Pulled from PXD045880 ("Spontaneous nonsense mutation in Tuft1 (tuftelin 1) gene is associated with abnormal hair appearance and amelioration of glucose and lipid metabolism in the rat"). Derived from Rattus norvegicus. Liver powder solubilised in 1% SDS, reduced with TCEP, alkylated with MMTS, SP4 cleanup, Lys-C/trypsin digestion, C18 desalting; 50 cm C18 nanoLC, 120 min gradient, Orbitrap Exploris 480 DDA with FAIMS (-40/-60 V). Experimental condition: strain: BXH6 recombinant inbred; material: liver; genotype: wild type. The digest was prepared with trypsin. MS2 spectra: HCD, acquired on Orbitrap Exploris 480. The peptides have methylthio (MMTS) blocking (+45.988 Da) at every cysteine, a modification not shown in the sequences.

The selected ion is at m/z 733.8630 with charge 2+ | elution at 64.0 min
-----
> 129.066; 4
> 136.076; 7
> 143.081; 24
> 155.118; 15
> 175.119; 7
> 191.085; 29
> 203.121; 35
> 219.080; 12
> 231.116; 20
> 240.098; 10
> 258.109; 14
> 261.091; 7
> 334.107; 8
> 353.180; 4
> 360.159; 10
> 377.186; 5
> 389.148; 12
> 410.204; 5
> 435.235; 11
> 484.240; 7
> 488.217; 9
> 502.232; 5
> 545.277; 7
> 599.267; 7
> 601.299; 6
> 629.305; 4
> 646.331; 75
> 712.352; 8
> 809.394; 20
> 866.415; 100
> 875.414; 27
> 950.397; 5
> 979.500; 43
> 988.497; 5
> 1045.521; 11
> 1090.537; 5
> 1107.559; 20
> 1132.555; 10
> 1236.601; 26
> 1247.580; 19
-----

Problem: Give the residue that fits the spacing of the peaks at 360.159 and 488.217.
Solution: gap=128.058; residue=glutamine (Q); residue mass=128.059

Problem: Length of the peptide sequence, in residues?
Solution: The peptide is 12 residues long.

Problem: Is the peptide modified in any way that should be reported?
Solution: Negative.

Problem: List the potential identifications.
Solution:
1) VMEQLGYPNPYR (99%)

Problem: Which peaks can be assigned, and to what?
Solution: y7 (866.415), y5 (646.331), y8 (979.500), a2 (203.121), y10 (1236.601), y9 (1107.559), y6 (809.394), b2 (231.116), int. EQ (258.109), int. MEQ (389.148), y3 (435.235), int. EQ-H2O (240.098), b3 (360.159), b4 (488.217), Y immonium (136.076), int. ME (261.091), y1 (175.119), b5 (601.299), int. MEQL (502.232), y9-NH3 (1090.537), y5-NH3 (629.305)

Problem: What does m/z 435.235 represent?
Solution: m/z 435.235 corresponds to y3, i.e. the last 3 residues (PYR), charge 1+.

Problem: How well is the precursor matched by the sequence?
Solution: Expected m/z 733.8585; deviation +6.2 ppm.